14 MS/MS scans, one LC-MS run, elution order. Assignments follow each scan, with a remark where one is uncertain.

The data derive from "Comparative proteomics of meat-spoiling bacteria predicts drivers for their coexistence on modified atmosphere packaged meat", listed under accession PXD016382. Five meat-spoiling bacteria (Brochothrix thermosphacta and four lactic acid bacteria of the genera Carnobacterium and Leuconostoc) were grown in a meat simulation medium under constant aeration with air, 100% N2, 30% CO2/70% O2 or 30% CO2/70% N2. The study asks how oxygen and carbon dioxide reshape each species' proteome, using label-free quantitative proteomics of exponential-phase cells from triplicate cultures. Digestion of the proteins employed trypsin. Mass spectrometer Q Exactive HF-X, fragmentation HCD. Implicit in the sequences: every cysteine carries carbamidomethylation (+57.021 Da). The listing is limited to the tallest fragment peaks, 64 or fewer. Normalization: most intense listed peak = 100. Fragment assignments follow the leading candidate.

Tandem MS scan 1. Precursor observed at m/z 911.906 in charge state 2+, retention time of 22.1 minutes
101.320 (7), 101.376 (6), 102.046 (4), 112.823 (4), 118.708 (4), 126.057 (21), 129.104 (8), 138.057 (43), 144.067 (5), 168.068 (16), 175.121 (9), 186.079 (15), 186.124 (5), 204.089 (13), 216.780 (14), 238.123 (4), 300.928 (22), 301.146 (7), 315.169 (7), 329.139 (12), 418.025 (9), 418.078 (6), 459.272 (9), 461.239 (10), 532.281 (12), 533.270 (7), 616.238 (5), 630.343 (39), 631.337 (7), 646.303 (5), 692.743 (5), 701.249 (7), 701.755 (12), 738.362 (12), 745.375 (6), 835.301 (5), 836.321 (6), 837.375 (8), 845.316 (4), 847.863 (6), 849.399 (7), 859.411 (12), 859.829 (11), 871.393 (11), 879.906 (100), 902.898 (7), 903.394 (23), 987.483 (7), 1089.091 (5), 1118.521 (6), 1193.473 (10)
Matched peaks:
879.906 → prec-CH4SO²⁺
630.343 → y6
903.394 → prec-NH3²⁺
859.411 → y8
1193.473 → b10
175.121 → y1
459.272 → y4
902.898 → prec-H2O²⁺
315.169 → b3
987.483 → y9
836.321 → b7
1118.521 → y10
847.863 → y15²⁺
745.375 → y7
186.124 → b2
What it could be:
1. KGEM(ox)QDMQNN(deam)GNGQVR [confident, 98%]
PTMs: oxidation on M4 and deamidation on N10
Explained intensity: 41%

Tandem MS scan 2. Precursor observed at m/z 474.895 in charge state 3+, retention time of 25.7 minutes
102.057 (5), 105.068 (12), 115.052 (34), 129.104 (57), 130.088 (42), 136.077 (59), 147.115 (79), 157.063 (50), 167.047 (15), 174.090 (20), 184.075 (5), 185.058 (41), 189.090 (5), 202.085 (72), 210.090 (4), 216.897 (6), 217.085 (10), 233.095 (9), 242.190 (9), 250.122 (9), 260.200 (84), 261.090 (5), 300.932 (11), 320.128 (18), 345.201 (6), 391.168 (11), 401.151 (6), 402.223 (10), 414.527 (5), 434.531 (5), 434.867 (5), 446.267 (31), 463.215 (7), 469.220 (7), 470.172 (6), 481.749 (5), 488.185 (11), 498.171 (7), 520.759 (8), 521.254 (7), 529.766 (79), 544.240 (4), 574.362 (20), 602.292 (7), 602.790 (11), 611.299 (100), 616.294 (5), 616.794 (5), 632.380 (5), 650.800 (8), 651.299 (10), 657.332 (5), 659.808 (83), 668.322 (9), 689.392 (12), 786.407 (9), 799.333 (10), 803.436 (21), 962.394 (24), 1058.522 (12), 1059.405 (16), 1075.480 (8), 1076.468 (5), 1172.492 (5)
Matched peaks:
611.299 → y11²⁺
260.200 → y2
659.808 → y12-NH3²⁺
147.115 → y1
529.766 → y10²⁺
202.085 → b2
136.077 → imm. Y
129.104 → y1-H2O
130.088 → y1-NH3
185.058 → b2-NH3
446.267 → y4
803.436 → y7
174.090 → a2
574.362 → y5
689.392 → y6
1058.522 → y10
602.790 → y11-NH3²⁺
402.223 → y7²⁺
668.322 → y12²⁺
242.190 → y2-H2O
233.095 → internal YD(-h2o)-CO
786.407 → y7-NH3
520.759 → y10-H2O²⁺
602.292 → y11-H2O²⁺
521.254 → y10-NH3²⁺
469.220 → prec-NH3³⁺
345.201 → y6²⁺
184.075 → b2-H2O
102.057 → imm. E
261.090 → internal YD(-h2o)
What it could be:
1. SNYD(-h2o)GTNDKGEIK [tentative, 50%]
2. SNYDGT(-h2o)NDKGEIK [tentative, 40%]
Protein: Extracellular electron transfer flavoprotein PplA (pplA, A0AAW9K6Z1)

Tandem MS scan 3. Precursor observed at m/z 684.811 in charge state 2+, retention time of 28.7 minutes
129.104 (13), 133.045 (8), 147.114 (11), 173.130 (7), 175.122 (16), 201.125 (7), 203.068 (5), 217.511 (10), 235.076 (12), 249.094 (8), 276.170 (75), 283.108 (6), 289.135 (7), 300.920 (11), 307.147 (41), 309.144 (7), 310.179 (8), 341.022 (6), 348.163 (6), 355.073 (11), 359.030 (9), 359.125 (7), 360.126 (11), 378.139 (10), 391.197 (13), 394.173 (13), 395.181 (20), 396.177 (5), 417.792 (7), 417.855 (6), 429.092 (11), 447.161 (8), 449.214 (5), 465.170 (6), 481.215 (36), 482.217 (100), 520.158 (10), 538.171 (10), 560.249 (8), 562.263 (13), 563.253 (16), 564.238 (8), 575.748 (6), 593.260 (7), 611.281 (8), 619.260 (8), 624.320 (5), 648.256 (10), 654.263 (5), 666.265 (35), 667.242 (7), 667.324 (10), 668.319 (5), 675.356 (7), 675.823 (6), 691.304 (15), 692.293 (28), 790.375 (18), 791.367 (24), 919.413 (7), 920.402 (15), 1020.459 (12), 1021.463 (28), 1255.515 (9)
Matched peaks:
276.170 → y2
692.293 → y6
1021.463 → y9
791.367 → y7
175.122 → y1
563.253 → y5
920.402 → y8
391.197 → y3
360.126 → internal M(ox)TE-H2O
378.139 → internal M(ox)TE
1255.515 → y11
560.249 → b5-H2O
619.260 → y11-H2O²⁺
201.125 → b2
173.130 → a2
465.170 → internal SM(ox)TE
575.748 → y10-H2O²⁺
348.163 → b3
449.214 → b4
396.177 → y7²⁺
What it could be:
1. ISM(ox)TEVEGDN(deam)TR [confident, 99%]
PTMs: oxidation on M3 and deamidation on N10
Explained intensity: 34%
Protein: Pyruvate kinase (pyk, A0AAW9JYQ7)

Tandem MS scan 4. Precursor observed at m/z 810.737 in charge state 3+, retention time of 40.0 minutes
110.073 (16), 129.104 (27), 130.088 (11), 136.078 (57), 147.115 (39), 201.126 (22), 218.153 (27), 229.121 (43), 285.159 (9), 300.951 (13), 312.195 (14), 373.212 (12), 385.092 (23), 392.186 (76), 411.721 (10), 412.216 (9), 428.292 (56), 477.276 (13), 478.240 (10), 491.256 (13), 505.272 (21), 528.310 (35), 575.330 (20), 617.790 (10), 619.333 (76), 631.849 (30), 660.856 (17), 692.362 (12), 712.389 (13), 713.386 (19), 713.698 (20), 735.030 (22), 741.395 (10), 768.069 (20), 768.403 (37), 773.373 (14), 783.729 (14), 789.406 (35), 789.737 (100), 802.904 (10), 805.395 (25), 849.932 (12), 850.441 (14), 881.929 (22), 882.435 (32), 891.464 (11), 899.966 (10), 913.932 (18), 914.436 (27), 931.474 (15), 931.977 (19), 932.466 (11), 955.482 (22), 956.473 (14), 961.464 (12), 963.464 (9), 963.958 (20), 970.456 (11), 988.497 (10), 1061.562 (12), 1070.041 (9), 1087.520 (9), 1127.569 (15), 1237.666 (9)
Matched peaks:
392.186 → b3
136.078 → imm. Y
428.292 → y4
229.121 → b2
147.115 → y1
789.406 → prec-CH4SO³⁺
882.435 → y16-CH4SO²⁺ iso1
914.436 → y16²⁺ iso1
129.104 → y1-H2O
218.153 → y2
955.482 → y8
881.929 → y16-CH4SO²⁺
201.126 → a2
505.272 → b4
963.958 → y17²⁺ iso1
575.330 → y5
913.932 → y16²⁺
110.073 → imm. H
491.256 → internal DYIV
712.389 → y6
477.276 → a4
130.088 → y1-NH3
617.790 → b10²⁺
741.395 → b6
478.240 → y8²⁺
412.216 → y7-NH3²⁺
963.464 → y17²⁺
What it could be:
1. IDYIVHQMAM(diox)AGLDQHM(ox)PLAK [tentative, 60%]
2. IDYIVHQM(diox)AMAGLDQHM(ox)PLAK [doubtful, 25%]
Protein: Aldehyde-alcohol dehydrogenase (adhE, A0AAW9JXB7)

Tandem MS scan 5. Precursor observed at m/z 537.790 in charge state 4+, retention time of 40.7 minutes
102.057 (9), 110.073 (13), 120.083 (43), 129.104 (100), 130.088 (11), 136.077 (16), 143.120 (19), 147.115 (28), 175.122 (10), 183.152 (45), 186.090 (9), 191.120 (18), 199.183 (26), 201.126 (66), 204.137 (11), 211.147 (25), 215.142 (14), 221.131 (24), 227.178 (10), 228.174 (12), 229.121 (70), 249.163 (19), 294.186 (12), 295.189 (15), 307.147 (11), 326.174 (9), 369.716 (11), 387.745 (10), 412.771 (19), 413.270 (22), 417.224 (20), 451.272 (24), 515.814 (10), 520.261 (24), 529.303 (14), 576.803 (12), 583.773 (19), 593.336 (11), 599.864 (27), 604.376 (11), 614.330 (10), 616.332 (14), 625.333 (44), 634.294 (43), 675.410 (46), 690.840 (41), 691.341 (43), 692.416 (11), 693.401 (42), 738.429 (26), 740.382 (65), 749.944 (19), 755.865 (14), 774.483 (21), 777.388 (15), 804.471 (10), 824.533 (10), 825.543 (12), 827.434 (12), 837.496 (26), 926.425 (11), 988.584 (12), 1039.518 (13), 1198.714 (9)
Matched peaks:
129.104 → y1-H2O
625.333 → y11²⁺
120.083 → imm. F
147.115 → y1
211.147 → b2-NH3
520.261 → y9²⁺
417.224 → y11³⁺
136.077 → imm. Y
529.303 → b5
616.332 → y6
1039.518 → y9
110.073 → imm. H
576.803 → y10²⁺
228.174 → b2
827.434 → b8
130.088 → y1-NH3
926.425 → y8
204.137 → y2
102.057 → imm. E
What it could be:
1. VKEATPSNAPILYM(ox)HGAFGK with an M+1 precursor [confident, 99%]
PTMs: oxidation on M14
Explained intensity: 30%
Protein: Anaerobic ribonucleoside-triphosphate reductase (nrdD, A0AAW9K2U6)

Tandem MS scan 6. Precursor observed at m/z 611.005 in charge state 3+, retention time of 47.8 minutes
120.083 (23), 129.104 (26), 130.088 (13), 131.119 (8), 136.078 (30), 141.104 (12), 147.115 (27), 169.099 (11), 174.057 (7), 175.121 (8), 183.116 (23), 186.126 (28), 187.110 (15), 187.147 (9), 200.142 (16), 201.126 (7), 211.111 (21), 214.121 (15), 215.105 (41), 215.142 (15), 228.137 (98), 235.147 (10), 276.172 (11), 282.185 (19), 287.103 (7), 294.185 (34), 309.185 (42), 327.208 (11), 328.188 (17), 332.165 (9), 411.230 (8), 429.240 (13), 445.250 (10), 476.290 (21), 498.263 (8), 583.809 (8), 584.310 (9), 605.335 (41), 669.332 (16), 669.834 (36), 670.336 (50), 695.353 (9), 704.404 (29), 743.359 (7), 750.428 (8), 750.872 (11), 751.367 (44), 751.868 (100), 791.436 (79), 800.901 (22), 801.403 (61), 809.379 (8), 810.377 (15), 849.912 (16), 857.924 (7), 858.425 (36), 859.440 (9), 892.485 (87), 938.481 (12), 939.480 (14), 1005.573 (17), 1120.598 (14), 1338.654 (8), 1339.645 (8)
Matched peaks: no assignments
What it could be: unknown

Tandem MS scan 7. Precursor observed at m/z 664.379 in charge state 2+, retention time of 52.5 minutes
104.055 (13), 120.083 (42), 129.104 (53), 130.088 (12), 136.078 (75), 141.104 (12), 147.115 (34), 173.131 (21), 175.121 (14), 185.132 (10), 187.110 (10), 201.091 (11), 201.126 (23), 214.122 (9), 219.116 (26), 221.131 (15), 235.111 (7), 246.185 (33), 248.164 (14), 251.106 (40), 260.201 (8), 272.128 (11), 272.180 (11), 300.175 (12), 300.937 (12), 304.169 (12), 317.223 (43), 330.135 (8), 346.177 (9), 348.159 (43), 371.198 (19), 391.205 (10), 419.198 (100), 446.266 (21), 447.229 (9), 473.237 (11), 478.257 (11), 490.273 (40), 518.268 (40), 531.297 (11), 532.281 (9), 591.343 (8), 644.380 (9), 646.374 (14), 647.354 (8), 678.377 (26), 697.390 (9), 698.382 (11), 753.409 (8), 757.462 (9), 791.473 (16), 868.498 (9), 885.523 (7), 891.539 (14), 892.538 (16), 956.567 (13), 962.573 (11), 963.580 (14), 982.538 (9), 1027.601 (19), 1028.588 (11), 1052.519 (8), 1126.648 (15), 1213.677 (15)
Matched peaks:
129.104 → y1-H2O
147.115 → y1
1027.601 → y10
1213.677 → y11
956.567 → y9
300.175 → b2
130.088 → y1-NH3
531.297 → y5
272.180 → a2
868.498 → y8-NH3
757.462 → y7
644.380 → y6
885.523 → y8
What it could be:
1. LWAAQLINAAQK with an M+1 precursor [leaning, 80%]

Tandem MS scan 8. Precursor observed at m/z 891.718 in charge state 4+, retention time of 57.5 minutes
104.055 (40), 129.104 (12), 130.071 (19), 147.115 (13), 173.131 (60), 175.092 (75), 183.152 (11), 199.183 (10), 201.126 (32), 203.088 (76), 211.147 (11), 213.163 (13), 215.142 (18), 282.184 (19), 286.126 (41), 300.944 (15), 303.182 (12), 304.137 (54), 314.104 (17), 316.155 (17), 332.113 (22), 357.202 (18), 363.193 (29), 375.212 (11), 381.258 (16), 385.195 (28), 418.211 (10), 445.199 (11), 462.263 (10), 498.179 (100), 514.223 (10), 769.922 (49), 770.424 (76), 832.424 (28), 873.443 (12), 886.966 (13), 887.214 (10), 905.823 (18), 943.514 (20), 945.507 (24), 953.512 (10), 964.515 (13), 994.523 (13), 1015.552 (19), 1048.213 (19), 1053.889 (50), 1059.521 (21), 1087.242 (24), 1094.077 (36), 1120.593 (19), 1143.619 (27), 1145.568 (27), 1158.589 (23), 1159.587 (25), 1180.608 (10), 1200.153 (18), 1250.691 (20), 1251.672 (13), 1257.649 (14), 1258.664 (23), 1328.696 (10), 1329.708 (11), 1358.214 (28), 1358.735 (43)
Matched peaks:
203.088 → b2
175.092 → a2
173.131 → internal TV-CO
304.137 → b3
1053.889 → y28³⁺
286.126 → b3-H2O
104.055 → imm. M
1094.077 → y19²⁺
201.126 → internal TV
363.193 → y3
832.424 → y7
385.195 → b4-H2O
1358.214 → y24²⁺
1143.619 → y20²⁺
945.507 → y8
1258.664 → y11
332.113 → internal DSE
1250.691 → y22²⁺
943.514 → y25³⁺
130.071 → y2-NH3²⁺
1015.552 → y27³⁺
1120.593 → y30³⁺
1200.153 → y21²⁺
215.142 → internal TL
905.823 → y24³⁺
316.155 → internal TVD
314.104 → internal DSE-H2O
147.115 → y1
213.163 → internal LV
886.966 → prec-NH3⁴⁺
129.104 → y1-H2O
445.199 → internal DSEI
887.214 → prec-NH3⁴⁺ iso1
462.263 → y4
What it could be:
1. MATVDSEISQTLVSLNDKNKEIEALNQQVSEK with an M+2 precursor [fairly confident, 95%]
PTMs: none
Explained intensity: 59%
Protein: 3D domain-containing protein (RAK27_02780, A0AAW9JVB1)

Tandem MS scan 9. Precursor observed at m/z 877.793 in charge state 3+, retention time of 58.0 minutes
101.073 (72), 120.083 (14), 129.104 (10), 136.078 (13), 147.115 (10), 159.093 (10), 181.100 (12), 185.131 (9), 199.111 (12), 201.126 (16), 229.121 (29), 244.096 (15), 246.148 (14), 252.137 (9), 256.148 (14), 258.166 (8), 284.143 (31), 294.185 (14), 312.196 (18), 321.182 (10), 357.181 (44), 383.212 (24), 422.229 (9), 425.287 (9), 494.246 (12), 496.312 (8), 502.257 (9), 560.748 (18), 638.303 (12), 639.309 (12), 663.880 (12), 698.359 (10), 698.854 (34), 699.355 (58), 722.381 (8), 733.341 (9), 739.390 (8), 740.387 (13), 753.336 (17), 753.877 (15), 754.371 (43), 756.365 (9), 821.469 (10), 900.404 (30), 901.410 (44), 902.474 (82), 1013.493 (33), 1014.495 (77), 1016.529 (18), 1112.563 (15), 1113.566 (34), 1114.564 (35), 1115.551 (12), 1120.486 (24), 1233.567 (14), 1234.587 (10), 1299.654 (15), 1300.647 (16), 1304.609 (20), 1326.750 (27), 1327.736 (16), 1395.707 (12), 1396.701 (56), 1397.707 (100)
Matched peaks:
902.474 → y8
1326.750 → y12
1120.486 → b10
1304.609 → b12
560.748 → b10²⁺
1233.567 → b11
136.078 → imm. Y
663.880 → y12²⁺
129.104 → y1-H2O
147.115 → y1
733.341 → b6
What it could be:
1. ATM(ox)HYLSENGIAPTILPGDMELLK with an M+1 precursor [fairly confident, 85%]
PTMs: oxidation on M3
Explained intensity: 17%
Protein: Glycoside hydrolase family 1 protein (RAK27_02390, A0AAW9JXT4)

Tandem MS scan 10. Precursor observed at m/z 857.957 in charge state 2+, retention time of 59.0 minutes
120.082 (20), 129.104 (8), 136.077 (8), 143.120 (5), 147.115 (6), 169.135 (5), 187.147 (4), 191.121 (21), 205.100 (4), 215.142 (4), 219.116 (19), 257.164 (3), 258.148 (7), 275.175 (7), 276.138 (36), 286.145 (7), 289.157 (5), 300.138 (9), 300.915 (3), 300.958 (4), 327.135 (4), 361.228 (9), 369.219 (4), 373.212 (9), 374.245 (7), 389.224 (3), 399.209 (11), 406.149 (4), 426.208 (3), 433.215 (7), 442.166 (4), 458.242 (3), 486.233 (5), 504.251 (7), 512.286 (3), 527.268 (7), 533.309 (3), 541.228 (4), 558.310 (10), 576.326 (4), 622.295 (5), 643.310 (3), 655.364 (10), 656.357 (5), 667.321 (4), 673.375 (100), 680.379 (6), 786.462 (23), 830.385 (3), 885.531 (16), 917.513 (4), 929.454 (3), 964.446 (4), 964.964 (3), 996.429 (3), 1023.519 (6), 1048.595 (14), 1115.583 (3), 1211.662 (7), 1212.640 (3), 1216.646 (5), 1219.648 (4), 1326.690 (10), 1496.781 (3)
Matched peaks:
673.375 → y5
276.138 → b3
786.462 → y6
191.121 → a2
120.082 → imm. F
219.116 → b2
885.531 → y7
1048.595 → y8
399.209 → internal PW(ox)V
1326.690 → y10
558.310 → y4-H2O
300.138 → internal PW(ox)
361.228 → a4
136.077 → imm. Y
129.104 → y1-H2O
374.245 → y3
433.215 → internal FGLD
527.268 → internal PW(ox)VQ
286.145 → internal GLD
504.251 → b5
1211.662 → y9
258.148 → y2-NH3
275.175 → y2
147.115 → y1
205.100 → internal FG
442.166 → internal DYY
667.321 → b6
576.326 → y4
327.135 → internal YY
830.385 → b7
929.454 → b8
426.208 → internal YYV
257.164 → y2-H2O
389.224 → b4
What it could be:
1. AFGLDYYVIPW(ox)VQK [leaning, 75%]

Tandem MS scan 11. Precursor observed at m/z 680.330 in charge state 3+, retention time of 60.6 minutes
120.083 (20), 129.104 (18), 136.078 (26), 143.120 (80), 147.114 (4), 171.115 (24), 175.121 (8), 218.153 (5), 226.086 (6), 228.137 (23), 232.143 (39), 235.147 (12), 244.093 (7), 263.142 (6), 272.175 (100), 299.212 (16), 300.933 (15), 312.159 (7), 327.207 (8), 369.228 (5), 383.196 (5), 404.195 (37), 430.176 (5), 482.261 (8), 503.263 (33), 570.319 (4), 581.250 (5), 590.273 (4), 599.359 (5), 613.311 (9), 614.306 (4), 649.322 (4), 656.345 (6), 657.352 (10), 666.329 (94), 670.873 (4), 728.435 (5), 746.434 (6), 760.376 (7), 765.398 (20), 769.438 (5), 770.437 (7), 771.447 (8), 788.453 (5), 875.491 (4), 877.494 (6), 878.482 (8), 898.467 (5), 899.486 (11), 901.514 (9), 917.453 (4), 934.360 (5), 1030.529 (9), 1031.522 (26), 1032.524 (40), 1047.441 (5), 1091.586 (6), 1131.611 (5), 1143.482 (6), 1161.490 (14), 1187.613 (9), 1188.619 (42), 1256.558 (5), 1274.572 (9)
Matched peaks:
666.329 → y6
232.143 → y2
404.195 → y4
503.263 → y5
136.078 → imm. Y
765.398 → y7
120.083 → imm. F
1161.490 → b10
1274.572 → b11
327.207 → internal NLV
175.121 → y1
878.482 → y8
244.093 → b2
1143.482 → b10-H2O
226.086 → b2-H2O
1256.558 → b11-H2O
1047.441 → b9
383.196 → y7²⁺
934.360 → b8
430.176 → b4-H2O
649.322 → y12-H2O²⁺
What it could be:
1. ENFGYLEGINLVYVGDGR with an aluminium ion in place of three protons (+23.958 Da) (unlocalised) [fairly confident, 90%]
Protein: Ornithine carbamoyltransferase (argF, A0AAW9K323)

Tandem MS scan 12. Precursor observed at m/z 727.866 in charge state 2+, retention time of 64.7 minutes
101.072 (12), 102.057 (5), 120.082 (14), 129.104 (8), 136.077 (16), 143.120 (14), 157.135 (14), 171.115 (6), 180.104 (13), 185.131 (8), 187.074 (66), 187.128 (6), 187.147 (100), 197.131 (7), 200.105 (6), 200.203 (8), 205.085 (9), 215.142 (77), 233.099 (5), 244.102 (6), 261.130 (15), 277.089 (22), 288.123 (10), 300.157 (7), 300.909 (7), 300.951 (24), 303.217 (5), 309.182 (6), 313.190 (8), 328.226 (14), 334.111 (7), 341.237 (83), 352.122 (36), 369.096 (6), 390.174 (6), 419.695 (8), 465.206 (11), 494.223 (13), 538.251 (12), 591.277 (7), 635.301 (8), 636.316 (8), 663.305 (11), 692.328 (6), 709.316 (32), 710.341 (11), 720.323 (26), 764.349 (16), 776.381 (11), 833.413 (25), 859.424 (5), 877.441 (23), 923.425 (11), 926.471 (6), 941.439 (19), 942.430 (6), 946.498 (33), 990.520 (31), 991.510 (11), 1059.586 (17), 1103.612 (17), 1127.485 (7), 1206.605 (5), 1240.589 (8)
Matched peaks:
187.147 → a2
215.142 → b2
187.074 → y2-H2O
352.122 → y3
990.520 → b9
877.441 → b8
277.089 → internal M(ox)E
1103.612 → b10
764.349 → b7
261.130 → internal LM(ox)
328.226 → b3
157.135 → internal LA-CO
538.251 → b5
465.206 → y4
288.123 → y3-CH4SO
205.085 → y2
185.131 → internal LA
635.301 → b6
1240.589 → y11
197.131 → b2-H2O
334.111 → y3-H2O
1127.485 → y10
390.174 → internal LM(ox)E
102.057 → imm. E
859.424 → b8-H2O
What it could be:
1. TLLADPELLLM(ox)EG with an aluminium ion in place of three protons (+23.958 Da); the site is not settled [fairly confident, 90%]
Protein: Dihydrolipoamide acetyltransferase component of pyruvate dehydrogenase complex (RAK27_16750, A0AAW9K7Y3)

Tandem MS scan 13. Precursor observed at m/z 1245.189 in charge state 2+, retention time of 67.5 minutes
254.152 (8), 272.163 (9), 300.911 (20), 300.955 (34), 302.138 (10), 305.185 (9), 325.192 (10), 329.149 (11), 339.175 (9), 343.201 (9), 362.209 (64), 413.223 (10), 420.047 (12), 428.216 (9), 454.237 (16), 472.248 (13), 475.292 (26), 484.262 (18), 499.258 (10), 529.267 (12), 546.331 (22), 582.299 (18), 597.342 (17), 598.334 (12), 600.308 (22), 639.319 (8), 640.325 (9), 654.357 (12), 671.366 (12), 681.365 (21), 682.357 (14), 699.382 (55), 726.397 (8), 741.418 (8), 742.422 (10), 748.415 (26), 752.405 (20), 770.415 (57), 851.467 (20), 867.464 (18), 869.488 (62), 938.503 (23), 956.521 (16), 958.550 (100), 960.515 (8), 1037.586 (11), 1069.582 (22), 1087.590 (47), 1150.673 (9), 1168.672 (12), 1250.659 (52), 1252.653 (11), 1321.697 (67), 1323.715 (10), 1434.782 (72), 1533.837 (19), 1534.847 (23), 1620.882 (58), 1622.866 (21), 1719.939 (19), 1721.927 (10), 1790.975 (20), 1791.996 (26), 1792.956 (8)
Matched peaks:
958.550 → y9
1434.782 → y13
1321.697 → y12
362.209 → y4
869.488 → b9
1620.882 → y15
770.415 → b8
699.382 → b7
1250.659 → y11
1087.590 → y10
748.415 → y7
475.292 → y5
1534.847 → y14 iso1
938.503 → b10-H2O
600.308 → b6
546.331 → y6
1069.582 → y10-H2O
681.365 → b7-H2O
1790.975 → y17
851.467 → b9-H2O
752.405 → b8-H2O
1533.837 → y14
1719.939 → y16
582.299 → b6-H2O
484.262 → internal PIW(ox)A
956.521 → b10
454.237 → b5-H2O
682.357 → b7-NH3
472.248 → b5
1168.672 → b12
329.149 → internal AEQ
1037.586 → b11-H2O
325.192 → b4-H2O
742.422 → a8
413.223 → internal PIW(ox)
302.138 → internal TAE
272.163 → b3
305.185 → y3
343.201 → b4
428.216 → internal AEQV
1150.673 → b12-H2O
254.152 → b3-H2O
What it could be:
1. GLTAEQVAVSVIAYEPIW(ox)AIGTGK [leaning, 75%]

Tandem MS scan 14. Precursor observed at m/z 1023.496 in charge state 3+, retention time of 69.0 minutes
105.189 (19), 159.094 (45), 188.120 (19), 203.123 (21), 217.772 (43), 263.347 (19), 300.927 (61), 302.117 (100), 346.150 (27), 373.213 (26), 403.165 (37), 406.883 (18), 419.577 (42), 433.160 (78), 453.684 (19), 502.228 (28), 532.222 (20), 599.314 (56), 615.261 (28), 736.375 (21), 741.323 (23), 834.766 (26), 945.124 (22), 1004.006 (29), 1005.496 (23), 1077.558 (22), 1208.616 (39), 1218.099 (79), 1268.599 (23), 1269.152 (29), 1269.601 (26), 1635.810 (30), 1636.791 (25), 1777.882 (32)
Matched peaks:
302.117 → b2
1218.099 → y24²⁺
433.160 → b3
599.314 → y5
159.094 → imm. W
1208.616 → y10
1777.882 → y17
1635.810 → y15
615.261 → b5-H2O
373.213 → y3
1268.599 → y25²⁺
1077.558 → y9
736.375 → y6
532.222 → b4
What it could be:
1. WDMVTPMAMAGVAAGADALMVEIHPEPEK with an M+1 precursor [fairly confident, 90%]
PTMs: none
Explained intensity: 52%
Protein: 3-deoxy-7-phosphoheptulonate synthase (aroF, A0AAW9JVY2)